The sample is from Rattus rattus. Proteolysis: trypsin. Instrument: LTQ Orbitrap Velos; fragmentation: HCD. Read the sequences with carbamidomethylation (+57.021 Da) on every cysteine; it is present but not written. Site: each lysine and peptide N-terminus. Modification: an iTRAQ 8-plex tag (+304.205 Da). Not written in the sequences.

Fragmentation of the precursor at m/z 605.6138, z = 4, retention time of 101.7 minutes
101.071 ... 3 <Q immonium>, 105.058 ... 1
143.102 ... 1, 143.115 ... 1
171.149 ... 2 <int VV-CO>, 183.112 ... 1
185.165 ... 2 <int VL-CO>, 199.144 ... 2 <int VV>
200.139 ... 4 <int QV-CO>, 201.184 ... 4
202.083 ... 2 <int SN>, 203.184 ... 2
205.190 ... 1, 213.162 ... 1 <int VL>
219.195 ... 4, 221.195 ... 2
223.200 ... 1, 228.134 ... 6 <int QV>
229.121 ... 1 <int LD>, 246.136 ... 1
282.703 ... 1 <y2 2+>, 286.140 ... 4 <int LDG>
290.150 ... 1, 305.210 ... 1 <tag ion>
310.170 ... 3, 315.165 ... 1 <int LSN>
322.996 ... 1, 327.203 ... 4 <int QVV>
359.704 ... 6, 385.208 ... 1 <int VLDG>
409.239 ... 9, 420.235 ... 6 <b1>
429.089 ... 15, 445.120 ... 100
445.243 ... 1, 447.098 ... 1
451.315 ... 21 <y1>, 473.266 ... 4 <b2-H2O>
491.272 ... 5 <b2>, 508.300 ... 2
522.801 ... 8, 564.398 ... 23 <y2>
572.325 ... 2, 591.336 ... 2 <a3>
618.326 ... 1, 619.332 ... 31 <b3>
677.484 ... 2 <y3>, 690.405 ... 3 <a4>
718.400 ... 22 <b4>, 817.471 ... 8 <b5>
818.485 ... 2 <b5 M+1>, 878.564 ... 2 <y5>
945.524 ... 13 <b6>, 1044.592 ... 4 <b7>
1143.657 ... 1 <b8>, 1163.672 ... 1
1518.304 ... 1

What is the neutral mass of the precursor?
From (m/z − 1.00728) × 4 we get 2418.426 Da.

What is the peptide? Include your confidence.
DAQVVQVVLDGLSNILK [very high, 99%]

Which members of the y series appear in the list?
y1, y2, y3 and y5.

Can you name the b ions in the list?
b1, b2, b3, b4, b5, b6, b7 and b8.

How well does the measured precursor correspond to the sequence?
Calc. m/z 605.6150, error -1.9 ppm.